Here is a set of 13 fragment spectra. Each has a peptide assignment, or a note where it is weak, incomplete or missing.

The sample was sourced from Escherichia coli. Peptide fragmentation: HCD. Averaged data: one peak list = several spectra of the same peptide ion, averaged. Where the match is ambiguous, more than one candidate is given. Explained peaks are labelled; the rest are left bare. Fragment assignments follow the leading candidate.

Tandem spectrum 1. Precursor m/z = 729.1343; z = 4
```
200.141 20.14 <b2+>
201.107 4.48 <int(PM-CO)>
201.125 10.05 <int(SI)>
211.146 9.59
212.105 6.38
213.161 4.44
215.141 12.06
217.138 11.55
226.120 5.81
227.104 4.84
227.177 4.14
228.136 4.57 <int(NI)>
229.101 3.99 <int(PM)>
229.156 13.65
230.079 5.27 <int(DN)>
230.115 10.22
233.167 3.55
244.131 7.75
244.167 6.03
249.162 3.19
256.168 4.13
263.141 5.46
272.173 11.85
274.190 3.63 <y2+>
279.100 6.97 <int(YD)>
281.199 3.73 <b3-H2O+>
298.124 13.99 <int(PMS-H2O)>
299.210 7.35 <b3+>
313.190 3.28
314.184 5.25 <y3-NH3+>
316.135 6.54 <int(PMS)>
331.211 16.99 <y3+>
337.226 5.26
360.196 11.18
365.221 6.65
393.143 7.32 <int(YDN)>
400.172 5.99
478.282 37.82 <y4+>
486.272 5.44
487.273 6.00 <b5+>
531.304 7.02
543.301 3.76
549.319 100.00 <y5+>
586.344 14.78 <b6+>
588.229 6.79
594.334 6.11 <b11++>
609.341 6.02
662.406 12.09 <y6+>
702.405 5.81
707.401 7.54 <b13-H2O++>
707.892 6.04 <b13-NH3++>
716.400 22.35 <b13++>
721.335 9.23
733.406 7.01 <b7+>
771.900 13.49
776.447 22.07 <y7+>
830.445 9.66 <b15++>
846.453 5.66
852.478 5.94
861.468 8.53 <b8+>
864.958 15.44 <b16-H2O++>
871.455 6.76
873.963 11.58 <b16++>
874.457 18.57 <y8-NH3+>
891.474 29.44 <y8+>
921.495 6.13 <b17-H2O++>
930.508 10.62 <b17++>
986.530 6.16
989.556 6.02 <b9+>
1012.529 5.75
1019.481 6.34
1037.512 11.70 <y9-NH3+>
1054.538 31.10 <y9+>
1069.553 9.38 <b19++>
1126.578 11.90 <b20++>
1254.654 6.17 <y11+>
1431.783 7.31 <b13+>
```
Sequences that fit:
  AKVGMVFQKPTPFPMSIYDNIAFGVR, probability 99%
Calculated monoisotopic mass: 2912.5081 Da

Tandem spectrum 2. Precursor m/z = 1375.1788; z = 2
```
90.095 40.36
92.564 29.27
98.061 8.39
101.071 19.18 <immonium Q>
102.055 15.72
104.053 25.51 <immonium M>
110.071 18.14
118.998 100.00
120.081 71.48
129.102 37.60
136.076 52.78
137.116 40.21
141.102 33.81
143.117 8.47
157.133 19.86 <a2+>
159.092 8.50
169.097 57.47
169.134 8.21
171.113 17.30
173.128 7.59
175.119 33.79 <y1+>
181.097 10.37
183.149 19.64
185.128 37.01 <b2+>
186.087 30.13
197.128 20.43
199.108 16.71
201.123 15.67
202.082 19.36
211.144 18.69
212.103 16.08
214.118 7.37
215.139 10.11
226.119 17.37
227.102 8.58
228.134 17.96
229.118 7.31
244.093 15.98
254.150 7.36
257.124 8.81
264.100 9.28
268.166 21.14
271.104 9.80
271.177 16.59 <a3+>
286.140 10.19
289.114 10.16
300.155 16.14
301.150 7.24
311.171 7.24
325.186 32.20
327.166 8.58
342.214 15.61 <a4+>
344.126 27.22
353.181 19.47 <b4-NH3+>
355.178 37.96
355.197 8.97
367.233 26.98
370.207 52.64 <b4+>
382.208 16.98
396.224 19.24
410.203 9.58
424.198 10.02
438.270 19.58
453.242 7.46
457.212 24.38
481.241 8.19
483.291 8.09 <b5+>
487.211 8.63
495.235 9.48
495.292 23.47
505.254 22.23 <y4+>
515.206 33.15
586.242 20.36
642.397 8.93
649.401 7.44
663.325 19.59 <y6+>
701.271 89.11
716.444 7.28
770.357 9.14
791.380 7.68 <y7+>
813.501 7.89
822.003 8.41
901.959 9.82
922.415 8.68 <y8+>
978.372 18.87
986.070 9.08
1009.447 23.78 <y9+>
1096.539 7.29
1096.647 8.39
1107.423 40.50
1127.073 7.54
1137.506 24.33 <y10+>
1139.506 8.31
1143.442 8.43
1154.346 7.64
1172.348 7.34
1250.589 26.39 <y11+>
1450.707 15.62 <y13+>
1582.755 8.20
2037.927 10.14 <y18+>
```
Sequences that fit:
  ALNALGATPMDLMSILQSMQSAGC[Carbamidomethyl]LR, probability 99%
Calculated monoisotopic mass: 2748.3431 Da

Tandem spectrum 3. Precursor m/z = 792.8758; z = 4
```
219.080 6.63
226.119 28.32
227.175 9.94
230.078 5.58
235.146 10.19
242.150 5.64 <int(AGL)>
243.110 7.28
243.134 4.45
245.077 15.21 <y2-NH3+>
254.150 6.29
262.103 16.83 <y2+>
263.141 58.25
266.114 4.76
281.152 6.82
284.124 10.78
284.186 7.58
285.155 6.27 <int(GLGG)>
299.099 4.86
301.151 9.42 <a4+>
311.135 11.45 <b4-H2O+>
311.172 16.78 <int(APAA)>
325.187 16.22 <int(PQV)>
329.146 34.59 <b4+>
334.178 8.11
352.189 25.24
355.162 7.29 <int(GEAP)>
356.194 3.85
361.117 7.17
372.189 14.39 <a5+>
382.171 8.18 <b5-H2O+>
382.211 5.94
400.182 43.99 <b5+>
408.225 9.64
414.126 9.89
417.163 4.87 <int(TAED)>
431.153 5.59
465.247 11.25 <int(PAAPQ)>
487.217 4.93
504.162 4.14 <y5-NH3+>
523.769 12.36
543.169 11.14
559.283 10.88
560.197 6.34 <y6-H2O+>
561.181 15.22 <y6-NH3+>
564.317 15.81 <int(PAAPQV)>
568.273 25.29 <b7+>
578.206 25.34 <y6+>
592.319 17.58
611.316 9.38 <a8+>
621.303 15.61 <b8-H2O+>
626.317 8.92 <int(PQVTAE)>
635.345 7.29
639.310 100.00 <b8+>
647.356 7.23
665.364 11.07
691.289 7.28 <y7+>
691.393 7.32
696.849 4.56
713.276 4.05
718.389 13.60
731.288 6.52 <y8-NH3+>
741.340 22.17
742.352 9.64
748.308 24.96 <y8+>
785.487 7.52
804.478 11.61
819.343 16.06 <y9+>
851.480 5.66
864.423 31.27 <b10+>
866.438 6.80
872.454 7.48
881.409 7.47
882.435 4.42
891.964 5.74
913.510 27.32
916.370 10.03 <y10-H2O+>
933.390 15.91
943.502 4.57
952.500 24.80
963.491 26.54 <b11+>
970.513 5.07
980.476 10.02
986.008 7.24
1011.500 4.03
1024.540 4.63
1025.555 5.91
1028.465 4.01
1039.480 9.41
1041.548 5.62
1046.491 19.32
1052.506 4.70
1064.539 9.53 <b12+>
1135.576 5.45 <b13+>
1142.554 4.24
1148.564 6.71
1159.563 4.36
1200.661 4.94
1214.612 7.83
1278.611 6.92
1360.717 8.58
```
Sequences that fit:
  AAGEAPAAPQVTAEDASASLAELLN[Deamidated]AGLGGSDNE, probability 90%
Calculated monoisotopic mass: 3167.4742 Da

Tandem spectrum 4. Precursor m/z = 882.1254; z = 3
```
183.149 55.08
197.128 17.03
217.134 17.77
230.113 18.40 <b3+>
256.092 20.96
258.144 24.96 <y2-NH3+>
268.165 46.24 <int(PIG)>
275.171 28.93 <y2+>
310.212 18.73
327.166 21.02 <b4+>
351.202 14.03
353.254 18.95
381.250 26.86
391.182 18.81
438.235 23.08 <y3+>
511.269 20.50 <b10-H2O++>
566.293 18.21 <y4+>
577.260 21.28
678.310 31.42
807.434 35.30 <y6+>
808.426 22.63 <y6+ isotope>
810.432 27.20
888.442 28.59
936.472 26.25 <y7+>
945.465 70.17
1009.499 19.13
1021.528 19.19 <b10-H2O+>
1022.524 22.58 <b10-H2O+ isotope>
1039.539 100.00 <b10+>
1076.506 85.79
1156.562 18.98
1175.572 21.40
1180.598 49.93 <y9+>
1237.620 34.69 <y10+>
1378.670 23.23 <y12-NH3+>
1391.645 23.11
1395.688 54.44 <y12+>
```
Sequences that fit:
  AGTPEKLDLNPIGTGPFQ[Deamidated]LQQYQK, probability 40%
  AGTPEKLDLNPIGTGPFQLQ[Deamidated]QYQK, probability 35%
  AGTPEKLDLNPIGTGPFQLQQ[Deamidated]YQK, probability 15%

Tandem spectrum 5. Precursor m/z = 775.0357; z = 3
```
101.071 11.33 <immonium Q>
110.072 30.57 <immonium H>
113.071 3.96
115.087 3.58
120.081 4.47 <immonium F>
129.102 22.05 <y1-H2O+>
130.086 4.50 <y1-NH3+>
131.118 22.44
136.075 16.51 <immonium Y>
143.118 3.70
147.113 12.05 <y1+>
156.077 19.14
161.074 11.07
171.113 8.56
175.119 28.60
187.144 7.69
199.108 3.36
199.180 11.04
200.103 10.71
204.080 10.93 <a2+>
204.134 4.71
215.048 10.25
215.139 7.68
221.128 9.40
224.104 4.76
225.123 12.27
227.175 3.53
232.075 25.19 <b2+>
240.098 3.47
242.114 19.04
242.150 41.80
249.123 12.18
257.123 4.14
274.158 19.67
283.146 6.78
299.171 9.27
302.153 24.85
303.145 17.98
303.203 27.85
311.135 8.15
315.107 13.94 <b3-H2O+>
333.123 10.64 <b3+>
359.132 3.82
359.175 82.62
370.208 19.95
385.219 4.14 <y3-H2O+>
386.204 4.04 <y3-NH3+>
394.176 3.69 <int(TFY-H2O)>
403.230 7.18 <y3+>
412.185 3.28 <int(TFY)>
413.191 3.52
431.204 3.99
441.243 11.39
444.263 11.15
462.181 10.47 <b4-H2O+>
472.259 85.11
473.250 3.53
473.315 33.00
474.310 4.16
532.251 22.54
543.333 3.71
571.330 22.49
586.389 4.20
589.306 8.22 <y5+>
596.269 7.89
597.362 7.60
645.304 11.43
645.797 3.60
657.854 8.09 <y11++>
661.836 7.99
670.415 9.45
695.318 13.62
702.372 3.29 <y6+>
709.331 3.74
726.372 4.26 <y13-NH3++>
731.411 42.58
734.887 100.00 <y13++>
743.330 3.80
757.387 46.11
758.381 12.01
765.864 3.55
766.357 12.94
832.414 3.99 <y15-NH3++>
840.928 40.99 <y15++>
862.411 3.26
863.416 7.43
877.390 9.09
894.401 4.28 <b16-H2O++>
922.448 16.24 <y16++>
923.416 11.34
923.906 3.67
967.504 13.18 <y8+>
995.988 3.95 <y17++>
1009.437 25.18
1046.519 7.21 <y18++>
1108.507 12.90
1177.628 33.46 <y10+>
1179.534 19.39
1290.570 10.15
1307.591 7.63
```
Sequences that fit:
  AC[Carbamidomethyl]TFYPDPGHPIHQLADQQK, probability 99%
Calculated monoisotopic mass: 2322.0852 Da

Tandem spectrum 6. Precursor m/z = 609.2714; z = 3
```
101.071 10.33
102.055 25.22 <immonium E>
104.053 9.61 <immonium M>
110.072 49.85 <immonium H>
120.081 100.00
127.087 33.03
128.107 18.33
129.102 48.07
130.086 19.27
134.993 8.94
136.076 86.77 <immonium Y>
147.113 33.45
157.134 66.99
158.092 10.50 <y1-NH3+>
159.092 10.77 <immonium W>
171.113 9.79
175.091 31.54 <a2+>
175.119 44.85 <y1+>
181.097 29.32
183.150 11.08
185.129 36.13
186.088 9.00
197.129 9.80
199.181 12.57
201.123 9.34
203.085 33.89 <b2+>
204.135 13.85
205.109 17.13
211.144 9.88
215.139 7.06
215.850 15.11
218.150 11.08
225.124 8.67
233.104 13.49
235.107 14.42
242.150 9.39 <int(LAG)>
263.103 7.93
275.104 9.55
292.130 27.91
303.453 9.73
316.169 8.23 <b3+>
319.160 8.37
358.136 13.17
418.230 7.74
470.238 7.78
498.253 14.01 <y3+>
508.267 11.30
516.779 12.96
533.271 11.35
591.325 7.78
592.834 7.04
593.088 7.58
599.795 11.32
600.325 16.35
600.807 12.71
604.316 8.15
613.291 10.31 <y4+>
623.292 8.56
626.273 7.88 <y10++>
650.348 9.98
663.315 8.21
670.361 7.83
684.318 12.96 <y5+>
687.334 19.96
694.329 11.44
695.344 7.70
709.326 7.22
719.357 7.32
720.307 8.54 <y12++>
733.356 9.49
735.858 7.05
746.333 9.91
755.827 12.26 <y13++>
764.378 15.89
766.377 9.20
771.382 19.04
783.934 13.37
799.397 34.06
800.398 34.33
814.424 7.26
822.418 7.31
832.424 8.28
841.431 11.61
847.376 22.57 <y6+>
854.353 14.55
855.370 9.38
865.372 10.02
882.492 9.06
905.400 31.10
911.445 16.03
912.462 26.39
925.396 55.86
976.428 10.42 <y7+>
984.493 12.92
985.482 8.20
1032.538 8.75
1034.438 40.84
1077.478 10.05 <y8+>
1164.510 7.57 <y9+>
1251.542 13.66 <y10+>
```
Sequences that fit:
  AMLAGMSSTEYADWHR, probability 99%
Calculated monoisotopic mass: 1824.7923 Da

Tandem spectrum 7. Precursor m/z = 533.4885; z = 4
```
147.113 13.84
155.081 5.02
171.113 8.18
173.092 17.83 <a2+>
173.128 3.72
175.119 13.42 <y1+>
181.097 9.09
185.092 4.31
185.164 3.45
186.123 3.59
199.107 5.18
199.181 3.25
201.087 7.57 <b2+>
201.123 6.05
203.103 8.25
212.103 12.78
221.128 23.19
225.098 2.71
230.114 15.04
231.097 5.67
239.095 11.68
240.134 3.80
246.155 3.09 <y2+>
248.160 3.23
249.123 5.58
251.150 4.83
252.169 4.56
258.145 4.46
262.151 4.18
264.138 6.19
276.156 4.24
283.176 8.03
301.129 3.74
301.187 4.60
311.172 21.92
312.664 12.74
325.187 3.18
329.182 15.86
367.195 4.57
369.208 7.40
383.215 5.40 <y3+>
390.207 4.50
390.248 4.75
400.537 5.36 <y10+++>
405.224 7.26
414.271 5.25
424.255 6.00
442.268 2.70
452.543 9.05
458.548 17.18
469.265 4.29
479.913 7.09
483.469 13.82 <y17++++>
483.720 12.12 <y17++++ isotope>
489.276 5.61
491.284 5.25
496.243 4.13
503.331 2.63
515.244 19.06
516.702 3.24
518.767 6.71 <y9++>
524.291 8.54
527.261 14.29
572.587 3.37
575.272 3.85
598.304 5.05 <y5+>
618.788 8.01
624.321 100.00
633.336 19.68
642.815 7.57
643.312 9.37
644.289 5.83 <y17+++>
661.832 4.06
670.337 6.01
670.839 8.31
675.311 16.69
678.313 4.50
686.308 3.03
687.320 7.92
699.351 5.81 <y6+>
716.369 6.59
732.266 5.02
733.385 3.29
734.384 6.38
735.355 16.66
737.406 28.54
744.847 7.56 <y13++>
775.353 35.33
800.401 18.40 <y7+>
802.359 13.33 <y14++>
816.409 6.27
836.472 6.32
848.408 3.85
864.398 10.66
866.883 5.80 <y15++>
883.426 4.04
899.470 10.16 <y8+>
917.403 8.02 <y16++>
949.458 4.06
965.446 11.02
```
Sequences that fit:
  AEPTEDSSDYHVTTSQHAR, probability 99%
Calculated monoisotopic mass: 2129.9250 Da

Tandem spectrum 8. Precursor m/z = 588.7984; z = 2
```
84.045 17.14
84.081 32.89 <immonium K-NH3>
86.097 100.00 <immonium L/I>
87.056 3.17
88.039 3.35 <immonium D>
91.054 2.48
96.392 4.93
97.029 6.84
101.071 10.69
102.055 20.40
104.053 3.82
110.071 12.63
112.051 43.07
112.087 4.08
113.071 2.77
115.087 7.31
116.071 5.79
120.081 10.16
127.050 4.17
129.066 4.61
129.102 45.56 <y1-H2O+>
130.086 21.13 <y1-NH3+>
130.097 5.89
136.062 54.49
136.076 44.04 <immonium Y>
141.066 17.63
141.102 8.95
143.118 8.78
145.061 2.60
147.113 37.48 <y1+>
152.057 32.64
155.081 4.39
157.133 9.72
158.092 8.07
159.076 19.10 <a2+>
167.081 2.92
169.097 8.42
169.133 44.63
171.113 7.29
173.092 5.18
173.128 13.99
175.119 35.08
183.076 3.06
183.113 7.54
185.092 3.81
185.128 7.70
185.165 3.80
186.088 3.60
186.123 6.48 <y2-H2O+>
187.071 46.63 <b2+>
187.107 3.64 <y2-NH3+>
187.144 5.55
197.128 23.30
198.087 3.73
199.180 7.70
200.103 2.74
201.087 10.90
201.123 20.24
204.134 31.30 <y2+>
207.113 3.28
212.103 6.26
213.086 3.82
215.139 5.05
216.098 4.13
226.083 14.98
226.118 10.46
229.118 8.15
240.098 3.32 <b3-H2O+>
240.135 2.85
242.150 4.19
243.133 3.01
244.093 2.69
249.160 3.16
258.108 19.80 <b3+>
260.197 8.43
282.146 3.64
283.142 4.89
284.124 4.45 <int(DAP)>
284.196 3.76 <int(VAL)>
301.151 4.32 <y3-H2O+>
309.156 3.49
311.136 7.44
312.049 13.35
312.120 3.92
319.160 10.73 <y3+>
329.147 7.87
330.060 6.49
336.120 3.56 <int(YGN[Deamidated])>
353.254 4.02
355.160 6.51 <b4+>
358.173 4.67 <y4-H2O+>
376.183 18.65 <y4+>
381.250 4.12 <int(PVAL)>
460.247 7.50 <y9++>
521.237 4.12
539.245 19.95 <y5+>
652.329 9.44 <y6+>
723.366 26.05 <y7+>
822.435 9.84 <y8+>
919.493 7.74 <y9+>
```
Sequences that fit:
  ADAPVALYGN[Deamidated]GK, probability 99%
Calculated monoisotopic mass: 1175.5823 Da

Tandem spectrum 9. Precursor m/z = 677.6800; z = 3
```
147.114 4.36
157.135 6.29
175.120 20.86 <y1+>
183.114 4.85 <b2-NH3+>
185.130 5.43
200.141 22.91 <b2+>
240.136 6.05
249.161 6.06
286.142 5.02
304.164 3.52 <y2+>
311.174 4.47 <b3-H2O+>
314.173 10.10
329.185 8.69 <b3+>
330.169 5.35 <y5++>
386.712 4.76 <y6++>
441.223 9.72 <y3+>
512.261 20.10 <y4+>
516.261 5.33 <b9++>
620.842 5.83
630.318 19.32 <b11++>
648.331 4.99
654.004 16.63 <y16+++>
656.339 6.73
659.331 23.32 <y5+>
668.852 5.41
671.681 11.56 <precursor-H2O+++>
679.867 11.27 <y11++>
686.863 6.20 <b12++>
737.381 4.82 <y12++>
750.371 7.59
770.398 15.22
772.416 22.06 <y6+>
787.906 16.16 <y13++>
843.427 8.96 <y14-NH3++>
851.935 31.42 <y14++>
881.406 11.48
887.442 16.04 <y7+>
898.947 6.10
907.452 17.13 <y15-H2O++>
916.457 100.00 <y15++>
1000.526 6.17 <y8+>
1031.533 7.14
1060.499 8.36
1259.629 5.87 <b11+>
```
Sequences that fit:
  AKEQTDRTTLDLFAHER, probability 99%
Calculated monoisotopic mass: 2030.0181 Da

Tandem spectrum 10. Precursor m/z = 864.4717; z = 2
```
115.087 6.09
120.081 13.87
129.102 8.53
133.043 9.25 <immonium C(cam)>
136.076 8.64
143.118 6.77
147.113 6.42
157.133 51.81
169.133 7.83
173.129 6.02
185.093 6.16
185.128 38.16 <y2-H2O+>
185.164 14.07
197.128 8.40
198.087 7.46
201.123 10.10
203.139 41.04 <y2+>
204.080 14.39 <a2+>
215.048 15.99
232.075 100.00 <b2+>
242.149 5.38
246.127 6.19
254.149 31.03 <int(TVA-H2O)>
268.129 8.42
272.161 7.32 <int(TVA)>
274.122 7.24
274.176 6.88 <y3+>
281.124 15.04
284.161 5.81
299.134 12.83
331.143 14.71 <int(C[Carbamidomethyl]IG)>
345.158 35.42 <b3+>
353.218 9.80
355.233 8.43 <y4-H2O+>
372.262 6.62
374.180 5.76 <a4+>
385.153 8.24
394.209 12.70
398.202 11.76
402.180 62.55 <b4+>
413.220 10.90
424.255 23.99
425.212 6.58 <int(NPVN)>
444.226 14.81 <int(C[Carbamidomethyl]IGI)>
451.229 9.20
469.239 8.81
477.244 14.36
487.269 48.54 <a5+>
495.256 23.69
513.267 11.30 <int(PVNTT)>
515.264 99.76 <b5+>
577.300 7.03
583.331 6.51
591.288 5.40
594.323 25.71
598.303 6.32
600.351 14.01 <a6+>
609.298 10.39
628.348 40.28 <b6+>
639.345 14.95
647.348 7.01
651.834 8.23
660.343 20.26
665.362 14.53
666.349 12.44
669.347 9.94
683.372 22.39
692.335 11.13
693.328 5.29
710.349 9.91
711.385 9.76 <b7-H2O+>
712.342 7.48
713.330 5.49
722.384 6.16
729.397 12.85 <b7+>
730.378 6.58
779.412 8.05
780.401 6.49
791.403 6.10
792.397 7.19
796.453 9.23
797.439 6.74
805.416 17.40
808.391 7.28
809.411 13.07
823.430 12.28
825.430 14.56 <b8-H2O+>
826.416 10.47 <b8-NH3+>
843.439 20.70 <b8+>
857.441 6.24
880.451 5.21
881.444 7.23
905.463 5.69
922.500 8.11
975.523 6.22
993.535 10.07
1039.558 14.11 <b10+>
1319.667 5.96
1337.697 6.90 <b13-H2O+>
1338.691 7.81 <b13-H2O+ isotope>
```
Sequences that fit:
  AC[Carbamidomethyl]IGIITNPVNTTVAIA, probability 99%
Calculated monoisotopic mass: 1726.9288 Da

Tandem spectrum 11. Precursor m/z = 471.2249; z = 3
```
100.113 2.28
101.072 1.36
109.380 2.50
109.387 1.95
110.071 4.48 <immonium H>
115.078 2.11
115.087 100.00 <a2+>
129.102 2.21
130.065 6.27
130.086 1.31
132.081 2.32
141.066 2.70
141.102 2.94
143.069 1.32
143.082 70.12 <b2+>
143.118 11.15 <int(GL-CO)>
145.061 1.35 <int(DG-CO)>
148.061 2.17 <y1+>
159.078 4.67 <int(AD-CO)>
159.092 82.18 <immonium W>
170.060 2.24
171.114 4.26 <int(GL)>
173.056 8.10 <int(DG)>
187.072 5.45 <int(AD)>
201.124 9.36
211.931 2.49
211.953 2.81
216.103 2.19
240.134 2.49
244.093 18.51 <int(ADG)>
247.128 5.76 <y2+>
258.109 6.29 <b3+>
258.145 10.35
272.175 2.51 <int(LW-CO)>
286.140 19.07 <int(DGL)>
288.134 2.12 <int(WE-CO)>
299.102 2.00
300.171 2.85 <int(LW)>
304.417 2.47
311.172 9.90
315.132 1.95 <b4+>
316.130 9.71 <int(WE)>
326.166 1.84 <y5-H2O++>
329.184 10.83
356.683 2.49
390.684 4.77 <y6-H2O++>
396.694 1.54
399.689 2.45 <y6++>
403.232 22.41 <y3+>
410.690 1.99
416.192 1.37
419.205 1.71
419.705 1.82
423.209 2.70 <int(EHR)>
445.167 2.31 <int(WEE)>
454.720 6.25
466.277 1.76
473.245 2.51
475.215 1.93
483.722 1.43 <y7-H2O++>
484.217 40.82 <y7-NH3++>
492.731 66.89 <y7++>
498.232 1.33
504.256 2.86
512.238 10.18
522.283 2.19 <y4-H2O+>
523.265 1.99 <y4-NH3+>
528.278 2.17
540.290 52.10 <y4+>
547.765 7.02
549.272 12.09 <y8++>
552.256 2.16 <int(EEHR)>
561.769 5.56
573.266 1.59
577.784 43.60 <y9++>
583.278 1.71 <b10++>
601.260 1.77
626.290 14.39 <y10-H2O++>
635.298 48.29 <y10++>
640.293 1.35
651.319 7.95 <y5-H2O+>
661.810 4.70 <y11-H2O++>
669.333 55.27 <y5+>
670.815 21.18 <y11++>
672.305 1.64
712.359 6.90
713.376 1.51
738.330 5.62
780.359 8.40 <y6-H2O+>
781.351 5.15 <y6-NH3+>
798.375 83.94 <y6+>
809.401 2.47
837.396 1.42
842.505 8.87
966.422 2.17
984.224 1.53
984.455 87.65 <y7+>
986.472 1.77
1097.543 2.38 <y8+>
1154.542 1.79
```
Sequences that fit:
  AADGLWEEHRVE, probability 99%
Calculated monoisotopic mass: 1410.6528 Da

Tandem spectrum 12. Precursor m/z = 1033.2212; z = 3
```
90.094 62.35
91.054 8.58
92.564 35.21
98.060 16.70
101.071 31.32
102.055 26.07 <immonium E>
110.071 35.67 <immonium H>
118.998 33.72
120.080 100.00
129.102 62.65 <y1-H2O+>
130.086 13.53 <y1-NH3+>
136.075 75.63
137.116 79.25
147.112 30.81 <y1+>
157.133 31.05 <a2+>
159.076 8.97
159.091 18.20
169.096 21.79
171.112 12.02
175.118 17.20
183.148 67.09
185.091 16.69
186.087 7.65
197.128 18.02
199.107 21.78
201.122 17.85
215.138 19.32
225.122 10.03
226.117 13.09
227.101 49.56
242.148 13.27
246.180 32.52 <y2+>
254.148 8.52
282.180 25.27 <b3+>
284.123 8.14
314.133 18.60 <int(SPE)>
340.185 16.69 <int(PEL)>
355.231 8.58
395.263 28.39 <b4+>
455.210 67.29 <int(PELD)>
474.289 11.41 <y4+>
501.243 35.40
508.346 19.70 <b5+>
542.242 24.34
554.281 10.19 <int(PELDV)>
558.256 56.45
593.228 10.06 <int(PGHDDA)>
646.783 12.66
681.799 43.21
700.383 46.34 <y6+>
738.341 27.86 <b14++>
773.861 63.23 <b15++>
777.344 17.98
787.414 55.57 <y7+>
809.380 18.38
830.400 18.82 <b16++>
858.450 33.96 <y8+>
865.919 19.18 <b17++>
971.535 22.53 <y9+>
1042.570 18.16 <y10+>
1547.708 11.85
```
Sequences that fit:
  ALPILLDCDPGHDDAIAIVLALASPELDVK, probability 99%
Calculated monoisotopic mass: 3096.6417 Da

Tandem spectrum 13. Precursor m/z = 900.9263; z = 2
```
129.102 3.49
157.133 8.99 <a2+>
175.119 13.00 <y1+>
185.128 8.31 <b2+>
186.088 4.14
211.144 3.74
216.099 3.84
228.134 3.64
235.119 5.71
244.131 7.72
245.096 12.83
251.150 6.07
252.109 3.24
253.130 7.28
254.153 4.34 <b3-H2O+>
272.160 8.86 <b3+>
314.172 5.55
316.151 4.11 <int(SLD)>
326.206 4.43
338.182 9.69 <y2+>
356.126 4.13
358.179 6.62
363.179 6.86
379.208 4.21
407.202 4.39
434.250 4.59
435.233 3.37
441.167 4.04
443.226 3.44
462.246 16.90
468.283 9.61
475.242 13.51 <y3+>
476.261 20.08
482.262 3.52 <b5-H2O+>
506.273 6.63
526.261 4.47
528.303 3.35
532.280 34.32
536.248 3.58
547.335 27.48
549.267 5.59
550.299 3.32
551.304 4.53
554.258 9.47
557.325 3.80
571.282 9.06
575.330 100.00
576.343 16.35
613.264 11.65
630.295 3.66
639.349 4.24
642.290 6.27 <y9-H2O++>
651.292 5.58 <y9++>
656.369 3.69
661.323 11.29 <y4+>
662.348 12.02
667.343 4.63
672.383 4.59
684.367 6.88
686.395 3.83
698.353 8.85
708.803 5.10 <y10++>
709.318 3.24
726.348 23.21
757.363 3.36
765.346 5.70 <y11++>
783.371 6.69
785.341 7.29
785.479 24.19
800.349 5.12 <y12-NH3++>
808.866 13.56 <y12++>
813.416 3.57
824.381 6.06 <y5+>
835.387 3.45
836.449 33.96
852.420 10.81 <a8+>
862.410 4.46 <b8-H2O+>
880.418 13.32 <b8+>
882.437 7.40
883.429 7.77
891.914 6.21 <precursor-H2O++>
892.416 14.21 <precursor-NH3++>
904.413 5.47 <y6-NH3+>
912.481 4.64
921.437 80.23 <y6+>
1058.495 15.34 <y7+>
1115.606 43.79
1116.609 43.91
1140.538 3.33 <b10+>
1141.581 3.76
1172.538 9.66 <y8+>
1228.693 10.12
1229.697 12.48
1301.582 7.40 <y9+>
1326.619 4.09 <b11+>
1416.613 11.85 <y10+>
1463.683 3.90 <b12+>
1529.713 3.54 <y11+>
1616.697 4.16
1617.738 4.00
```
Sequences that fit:
  ALSLDENHPYWHYR, probability 99%
Calculated monoisotopic mass: 1799.8380 Da